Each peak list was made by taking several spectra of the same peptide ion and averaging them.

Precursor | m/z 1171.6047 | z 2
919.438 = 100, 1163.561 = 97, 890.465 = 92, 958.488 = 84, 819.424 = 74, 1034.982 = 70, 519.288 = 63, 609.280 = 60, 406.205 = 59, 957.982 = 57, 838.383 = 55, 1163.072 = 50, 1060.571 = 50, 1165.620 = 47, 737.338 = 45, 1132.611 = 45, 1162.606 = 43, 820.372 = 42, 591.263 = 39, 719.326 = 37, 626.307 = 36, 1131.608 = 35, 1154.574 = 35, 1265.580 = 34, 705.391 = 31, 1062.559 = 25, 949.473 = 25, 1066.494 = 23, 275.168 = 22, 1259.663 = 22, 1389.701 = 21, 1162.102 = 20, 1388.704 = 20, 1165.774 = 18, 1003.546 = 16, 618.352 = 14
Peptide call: QLADPTQTVEQAGLANSVIMQK (confident, 99%)
Modifications: none | Theoretical neutral mass: 2341.1948 Da | Matched intensity: 70% | Bond coverage: 14 of 21 | Order not shown by the fragments: Q1-D4, P5-T6, Q7-V9, Q21-K22
What each peak is:
y2	275.168
y3	406.205
y4	519.288
b6-NH3	609.280
y5	618.352
b6	626.307
y6	705.391
b7-NH3	737.338
y7	819.424
b8-NH3	838.383
y8	890.465
y18-NH3^2	949.473
y18^2	957.982
y18^2 iso1	958.488
y9	1003.546
y10	1060.571
b10-NH3	1066.494
y11	1131.608
y11 iso1	1132.611
precursor-NH3^2	1163.072
precursor-NH3^2 iso1	1163.561
y12	1259.663
b12-NH3	1265.580
y13	1388.704
y13 iso1	1389.701

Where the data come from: The analysed material came from Zea mays. Dissociation method: CID.